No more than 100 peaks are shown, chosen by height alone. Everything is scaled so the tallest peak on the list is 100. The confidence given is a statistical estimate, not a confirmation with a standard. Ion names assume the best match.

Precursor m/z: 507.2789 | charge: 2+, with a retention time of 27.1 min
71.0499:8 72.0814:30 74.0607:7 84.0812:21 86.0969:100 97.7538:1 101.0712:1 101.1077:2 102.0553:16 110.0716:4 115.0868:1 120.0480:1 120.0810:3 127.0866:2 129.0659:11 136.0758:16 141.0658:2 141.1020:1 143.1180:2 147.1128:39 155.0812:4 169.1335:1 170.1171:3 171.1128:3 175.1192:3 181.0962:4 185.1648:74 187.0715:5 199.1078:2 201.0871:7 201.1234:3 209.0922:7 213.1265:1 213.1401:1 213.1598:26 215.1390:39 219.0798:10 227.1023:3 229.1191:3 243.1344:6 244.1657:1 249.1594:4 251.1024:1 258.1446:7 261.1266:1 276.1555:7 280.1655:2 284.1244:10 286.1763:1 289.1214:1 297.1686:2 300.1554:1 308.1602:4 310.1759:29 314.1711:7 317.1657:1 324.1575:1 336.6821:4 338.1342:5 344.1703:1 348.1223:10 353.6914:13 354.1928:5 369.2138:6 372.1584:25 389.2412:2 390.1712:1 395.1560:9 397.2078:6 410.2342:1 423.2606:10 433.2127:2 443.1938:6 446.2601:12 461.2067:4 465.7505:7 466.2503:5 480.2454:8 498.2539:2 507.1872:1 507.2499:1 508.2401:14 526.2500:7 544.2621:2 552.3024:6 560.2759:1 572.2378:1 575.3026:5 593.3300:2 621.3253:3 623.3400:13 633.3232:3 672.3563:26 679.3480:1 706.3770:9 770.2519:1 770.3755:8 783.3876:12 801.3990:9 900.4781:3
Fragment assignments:
  147.1128 y1+ +K
  276.1555 y2+ +E
  389.2412 y3+ +L
  446.2601 y4+ +G
  575.3026 y5+ +E
  672.3563 y6+ +P
  336.6821 y6++
  801.3990 y7+ +E
  213.1598 b2+ +LV
  258.1446 y2-H2O+
  783.3876 y7-H2O+
  185.1648 a2+
  143.1180 internal GL-CO
  171.1128 internal GL
  187.0715 internal EG
  199.1078 internal EP-CO
  201.1234 internal VE-CO
  209.0922 internal EP-H2O
  215.1390 internal LE-CO
  227.1023 internal EP
  229.1191 internal VE
  243.1344 internal LE
  284.1244 internal PEG
  300.1554 internal EGL
  397.2078 internal PEGL
  526.2500 internal PEGLE
  72.0814 V immonium
  84.0812 K-NH3 immonium
  86.0969 L/I immonium
  101.1077 K immonium
  102.0553 E immonium
Candidates, best first:
1. LVEPEGLEK (prob. 0.85)
2. LVEPEGIEK (prob. 0.15)
Modified residues: none
Backbone bonds with an ion: 7 of 8
Precursor neutral mass: 1012.543 Da

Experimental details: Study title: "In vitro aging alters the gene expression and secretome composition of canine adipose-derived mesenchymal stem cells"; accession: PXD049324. In terms of species, the sample is from Canis lupus familiaris. Experimental condition: strain: adipose-derived mesenchymal stem cells; material: secretome (conditioned culture medium); health: healthy donor; medium: serum-free DMEM low glucose, 48 h; extract: TCA/deoxycholate protein precipitation, trypsin digest. Digestion: trypsin. Mass spectrometer: Q Exactive Plus.